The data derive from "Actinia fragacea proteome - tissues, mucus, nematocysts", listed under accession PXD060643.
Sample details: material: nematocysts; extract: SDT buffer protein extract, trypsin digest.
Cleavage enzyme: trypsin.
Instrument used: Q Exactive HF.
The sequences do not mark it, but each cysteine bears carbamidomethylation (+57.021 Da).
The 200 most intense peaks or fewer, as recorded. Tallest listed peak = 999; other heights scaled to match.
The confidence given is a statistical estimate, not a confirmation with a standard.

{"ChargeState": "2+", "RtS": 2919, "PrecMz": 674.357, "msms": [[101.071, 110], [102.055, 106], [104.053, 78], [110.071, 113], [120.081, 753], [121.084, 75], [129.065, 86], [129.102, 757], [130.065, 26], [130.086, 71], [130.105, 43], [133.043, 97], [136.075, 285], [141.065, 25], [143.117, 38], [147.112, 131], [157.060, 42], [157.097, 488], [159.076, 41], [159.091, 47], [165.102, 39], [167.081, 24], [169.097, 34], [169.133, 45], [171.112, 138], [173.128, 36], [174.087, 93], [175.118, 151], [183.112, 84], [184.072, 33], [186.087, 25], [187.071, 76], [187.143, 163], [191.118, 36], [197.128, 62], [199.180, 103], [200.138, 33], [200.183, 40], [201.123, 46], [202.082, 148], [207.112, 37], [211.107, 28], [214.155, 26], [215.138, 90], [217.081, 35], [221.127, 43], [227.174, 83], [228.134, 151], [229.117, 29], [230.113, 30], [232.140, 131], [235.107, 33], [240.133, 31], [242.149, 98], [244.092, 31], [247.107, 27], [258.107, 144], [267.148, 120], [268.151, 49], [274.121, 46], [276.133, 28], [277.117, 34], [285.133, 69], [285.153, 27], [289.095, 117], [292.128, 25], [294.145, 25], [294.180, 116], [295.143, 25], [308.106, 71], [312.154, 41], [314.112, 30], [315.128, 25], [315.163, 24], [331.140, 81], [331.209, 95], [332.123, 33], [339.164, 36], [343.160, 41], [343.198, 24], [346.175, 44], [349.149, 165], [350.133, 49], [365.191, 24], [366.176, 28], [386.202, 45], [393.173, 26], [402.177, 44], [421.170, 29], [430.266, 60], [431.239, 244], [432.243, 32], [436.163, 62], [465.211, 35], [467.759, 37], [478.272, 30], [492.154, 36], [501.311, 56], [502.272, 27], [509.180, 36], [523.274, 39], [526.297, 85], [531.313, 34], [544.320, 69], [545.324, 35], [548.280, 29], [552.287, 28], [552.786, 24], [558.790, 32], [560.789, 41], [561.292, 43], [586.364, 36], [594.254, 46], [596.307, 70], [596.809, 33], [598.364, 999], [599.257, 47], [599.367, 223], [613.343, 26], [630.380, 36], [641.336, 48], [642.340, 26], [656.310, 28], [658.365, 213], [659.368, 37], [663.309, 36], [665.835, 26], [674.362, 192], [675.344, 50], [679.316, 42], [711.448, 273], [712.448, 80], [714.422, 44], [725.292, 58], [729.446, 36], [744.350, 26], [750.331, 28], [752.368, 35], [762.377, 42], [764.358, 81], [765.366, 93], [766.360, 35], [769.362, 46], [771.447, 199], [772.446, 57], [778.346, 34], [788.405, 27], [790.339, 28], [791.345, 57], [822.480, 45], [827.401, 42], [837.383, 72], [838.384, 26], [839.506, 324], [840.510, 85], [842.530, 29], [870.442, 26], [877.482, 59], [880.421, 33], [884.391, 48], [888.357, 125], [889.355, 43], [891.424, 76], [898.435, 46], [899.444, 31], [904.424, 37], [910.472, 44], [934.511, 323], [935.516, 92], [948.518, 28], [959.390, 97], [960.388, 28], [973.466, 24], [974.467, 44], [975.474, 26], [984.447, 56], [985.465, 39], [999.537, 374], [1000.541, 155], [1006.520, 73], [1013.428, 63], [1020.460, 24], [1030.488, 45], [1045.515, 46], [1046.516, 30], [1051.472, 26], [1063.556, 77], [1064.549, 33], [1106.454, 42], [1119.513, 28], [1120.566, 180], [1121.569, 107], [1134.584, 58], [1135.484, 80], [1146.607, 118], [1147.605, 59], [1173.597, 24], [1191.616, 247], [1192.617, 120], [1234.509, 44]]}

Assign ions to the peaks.
147.112 (y1 +K), 294.180 (y2 +F), 431.239 (y3 +H), 544.320 (y4 +L), 658.365 (y5 +N), 771.447 (y6 +L), 934.511 (y7 +Y), 467.759 (y7++), 1063.556 (y8 +E), 1120.566 (y9 +G), 560.789 (y9++), 1191.616 (y10 +A), 596.307 (y10++), 157.097 (b2 +GV), 228.134 (b3 +A), 285.153 (b4 +G), 130.086 (y1-NH3), 641.336 (y5-NH3), 523.274 (y8-H2O++), 1173.597 (y10-H2O), 129.102 (a2), 200.138 (a3), 665.835 (p-NH3++), 258.107 (internal-AGE), 332.123 (internal-GEY-H2O), 350.133 (internal-GEY), 365.191 (internal-NLH), 421.170 (internal-AGEY), 478.272 (internal-LNLH), 102.055 (immonium E), 110.071 (immonium H), 120.081 (immonium F), 136.075 (immonium Y), 121.084 (immonium F 13C), 130.105 (a2 13C), 432.243 (y3 13C), 545.324 (y4 13C), 561.292 (y9++ 13C), 596.809 (y10++ 13C), 642.340 (y5-NH3 13C), 659.368 (y5 13C), 772.446 (y6 13C), 935.516 (y7 13C), 1121.569 (y9 13C), 1192.617 (y10 13C)

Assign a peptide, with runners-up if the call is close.
GVAGEYLNLHFK (0.99)